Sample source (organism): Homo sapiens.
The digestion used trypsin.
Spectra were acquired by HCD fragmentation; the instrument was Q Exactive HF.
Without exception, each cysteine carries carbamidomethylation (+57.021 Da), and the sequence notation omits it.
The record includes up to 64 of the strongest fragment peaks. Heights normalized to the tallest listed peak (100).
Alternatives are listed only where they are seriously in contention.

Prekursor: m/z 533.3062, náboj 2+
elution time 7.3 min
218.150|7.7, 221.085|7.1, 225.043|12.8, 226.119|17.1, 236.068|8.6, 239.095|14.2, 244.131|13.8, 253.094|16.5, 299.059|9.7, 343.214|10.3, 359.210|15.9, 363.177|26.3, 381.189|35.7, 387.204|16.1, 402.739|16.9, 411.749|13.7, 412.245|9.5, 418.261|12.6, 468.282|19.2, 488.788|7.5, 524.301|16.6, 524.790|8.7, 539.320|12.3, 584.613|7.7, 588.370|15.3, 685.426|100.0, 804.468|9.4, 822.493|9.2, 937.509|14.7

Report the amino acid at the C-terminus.
K = lysine.

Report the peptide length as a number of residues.
9 residues in total.

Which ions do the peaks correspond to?
218.150: y2, 226.119: b2-18, 244.131: b2, 253.094: DH internal, 343.214: y6^2, 363.177: b3-18, 381.189: b3, 411.749: y7^2, 418.261: y3, 468.282: PGLK[+72.0211] internal, 524.301: parent-18^2, 524.790: parent-17^2, 539.320: PGLK[+72.0211]A internal, 588.370: y5, 685.426: y6, 822.493: y7, 937.509: y8

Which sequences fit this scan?
1. KDHPGLK[+72.0211]AK 85%

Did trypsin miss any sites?
Count: 1. Location: after K1.

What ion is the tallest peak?
Identity of m/z 685.426: y6 - the last 6 residues (PGLKAK), charge 1+.

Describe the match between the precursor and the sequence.
The error is 0.0 ppm, given a calculated m/z of 533.3062.

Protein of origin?
RNA-binding protein 25 (RBM25, P49756), residues 69 to 77.